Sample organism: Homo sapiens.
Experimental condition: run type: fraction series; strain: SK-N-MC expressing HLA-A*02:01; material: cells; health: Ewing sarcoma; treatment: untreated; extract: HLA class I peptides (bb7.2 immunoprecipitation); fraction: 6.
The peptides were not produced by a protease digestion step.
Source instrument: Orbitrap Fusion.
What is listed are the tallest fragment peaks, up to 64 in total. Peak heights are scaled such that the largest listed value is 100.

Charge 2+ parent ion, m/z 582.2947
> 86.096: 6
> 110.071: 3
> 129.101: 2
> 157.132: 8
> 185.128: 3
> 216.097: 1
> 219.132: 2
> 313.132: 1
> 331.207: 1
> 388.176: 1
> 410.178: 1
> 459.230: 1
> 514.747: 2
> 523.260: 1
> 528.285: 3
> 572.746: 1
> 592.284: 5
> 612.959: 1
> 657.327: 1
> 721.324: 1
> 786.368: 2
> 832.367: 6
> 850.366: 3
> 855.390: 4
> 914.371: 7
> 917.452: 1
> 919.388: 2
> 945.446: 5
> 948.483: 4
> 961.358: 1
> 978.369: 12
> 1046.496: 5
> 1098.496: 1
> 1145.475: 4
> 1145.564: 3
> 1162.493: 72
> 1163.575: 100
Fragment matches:
L/I immonium	86.096
H immonium	110.071
b2	216.097
y2	219.132
b7²⁺	388.176
b4	410.178
b10-H2O²⁺	514.747
b5	523.260
b8	832.367
a9	917.452
b9	945.446
y9	948.483
b10	1046.496
precursor	1163.575
Rank 1: SQHGIHDGLTV
Probability correct: 90%
PTMs: none
Formula: C49H78N16O17
Calculated monoisotopic mass: 1162.5731 Da
Precursor mass error: +1.5 ppm
Intensity explained: 49%
Backbone bonds with an ion: 7 of 10
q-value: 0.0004
Observed mass: 1162.575 Da